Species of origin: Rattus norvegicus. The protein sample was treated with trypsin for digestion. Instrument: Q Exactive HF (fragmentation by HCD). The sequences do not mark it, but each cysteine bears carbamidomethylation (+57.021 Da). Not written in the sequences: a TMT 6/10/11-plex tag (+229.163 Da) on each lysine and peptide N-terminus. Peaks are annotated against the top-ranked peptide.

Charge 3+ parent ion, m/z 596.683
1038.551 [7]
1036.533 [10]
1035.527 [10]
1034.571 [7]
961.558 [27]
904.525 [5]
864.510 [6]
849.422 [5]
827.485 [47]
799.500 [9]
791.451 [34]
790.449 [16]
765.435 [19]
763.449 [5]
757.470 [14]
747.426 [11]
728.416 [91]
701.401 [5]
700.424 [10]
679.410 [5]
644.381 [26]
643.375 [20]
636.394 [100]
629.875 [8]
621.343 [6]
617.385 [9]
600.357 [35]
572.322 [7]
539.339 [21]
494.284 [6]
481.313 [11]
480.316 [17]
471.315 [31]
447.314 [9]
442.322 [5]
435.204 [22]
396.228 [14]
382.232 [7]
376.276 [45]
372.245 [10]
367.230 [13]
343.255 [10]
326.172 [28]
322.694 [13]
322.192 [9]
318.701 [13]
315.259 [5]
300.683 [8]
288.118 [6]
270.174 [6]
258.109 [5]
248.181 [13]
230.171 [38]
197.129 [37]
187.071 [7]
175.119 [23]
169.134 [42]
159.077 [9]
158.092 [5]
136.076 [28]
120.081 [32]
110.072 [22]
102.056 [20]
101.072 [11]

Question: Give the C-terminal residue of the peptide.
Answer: K, that is, lysine.

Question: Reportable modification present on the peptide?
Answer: No modifications to list.

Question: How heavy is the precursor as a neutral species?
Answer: That works out to 1787.027 Da: (m/z − 1.00728) × 3.

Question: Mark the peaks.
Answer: 101.072 (Q immonium) | 102.056 (E immonium) | 136.076 (Y immonium) | 169.134 (VP-CO internal) | 197.129 (VP internal) | 230.171 (intact tag) | 258.109 (EQ internal) | 270.174 (y2++) | 318.701 (y3++) | 326.172 (PVE internal) | 372.245 (b2) | 376.276 (y1) | 471.315 (b3) | 539.339 (y2) | 600.357 (b4) | 636.394 (y3) | 700.424 (a5) | 728.416 (b5) | 747.426 (y4-H2O) | 765.435 (y4) | 827.485 (b6) | 864.510 (y5) | 961.558 (y6)

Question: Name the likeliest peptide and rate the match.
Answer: AAVEQVPVEPYK
Reliability: very high, 99%

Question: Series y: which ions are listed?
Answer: y1, y2, y3, y4, y5 and y6.

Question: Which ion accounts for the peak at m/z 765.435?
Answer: What appears at m/z 765.435 is y4, namely the last 4 residues (EPYK), charge 1+.

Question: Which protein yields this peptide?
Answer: 2-oxoisovalerate dehydrogenase subunit beta, mitochondrial (Bckdhb, P35738), residues 244 to 255.